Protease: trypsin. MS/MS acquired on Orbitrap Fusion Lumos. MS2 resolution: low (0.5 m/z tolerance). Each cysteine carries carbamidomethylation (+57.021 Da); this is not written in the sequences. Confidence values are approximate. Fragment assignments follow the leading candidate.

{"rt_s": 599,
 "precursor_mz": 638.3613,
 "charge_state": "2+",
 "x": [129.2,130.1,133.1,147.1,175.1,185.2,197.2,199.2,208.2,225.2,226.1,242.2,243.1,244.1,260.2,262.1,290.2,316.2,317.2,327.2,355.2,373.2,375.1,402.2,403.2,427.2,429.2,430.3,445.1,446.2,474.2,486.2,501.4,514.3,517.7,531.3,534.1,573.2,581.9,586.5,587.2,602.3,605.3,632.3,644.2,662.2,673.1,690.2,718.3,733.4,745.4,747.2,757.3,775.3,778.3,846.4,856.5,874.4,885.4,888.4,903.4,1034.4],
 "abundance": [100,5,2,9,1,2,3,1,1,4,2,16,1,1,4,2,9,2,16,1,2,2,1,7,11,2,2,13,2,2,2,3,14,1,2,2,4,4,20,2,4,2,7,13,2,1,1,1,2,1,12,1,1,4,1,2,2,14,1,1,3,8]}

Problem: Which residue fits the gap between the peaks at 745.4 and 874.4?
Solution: With a residue mass of 129.0, glutamate (E) matches the gap of 129.0.

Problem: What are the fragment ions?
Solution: {"y1": 147.1, "y2": 260.2, "y3": 317.2, "y4": 430.3, "y5": 501.4, "y6": 632.3, "y7": 745.4, "y8": 874.4, "y9": 1034.4, "y9²⁺": 517.7, "y10²⁺": 581.9, "b2": 242.2, "b3": 402.2, "b4": 531.3, "b6": 775.3, "b7": 846.4, "y1-H2O": 129.2, "b2-NH3": 225.2}

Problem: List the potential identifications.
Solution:
- LKCELMALGLK (prob. 99%)

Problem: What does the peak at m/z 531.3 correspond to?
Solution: m/z 531.3 is labelled b4, which refers to the first 4 residues (LKCE), charge 1+.

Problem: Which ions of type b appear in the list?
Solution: b2, b3, b4, b6 and b7.